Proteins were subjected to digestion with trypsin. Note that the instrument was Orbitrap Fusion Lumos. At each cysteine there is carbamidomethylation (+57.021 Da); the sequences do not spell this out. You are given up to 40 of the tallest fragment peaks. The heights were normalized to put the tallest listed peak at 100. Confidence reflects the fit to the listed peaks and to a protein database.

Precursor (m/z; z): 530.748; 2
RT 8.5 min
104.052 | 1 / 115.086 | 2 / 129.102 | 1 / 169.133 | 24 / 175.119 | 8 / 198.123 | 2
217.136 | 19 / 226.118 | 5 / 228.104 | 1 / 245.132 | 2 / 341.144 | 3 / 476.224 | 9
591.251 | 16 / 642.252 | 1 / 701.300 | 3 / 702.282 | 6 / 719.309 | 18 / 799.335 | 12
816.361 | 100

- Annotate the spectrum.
  y1+ +R (175.119), y3+ +WD (476.224), y4+ +D (591.251), y5+ +Q (719.309), y6+ +P (816.361), b2+ +LM (245.132), y5-H2O+ (701.300), y5-NH3+ (702.282), y6-NH3+ (799.335), a2+ (217.136), internal PQ-CO (198.123), internal PQ (226.118), internal PQD (341.144), internal PQDWD (642.252), imm(M) (104.052)

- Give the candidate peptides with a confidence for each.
  LMPQDWDR
Probability correct: 0.99
Other possibilities: none

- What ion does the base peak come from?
  It is y6+ at m/z 816.361: the last 6 residues (PQDWDR), charge 1+.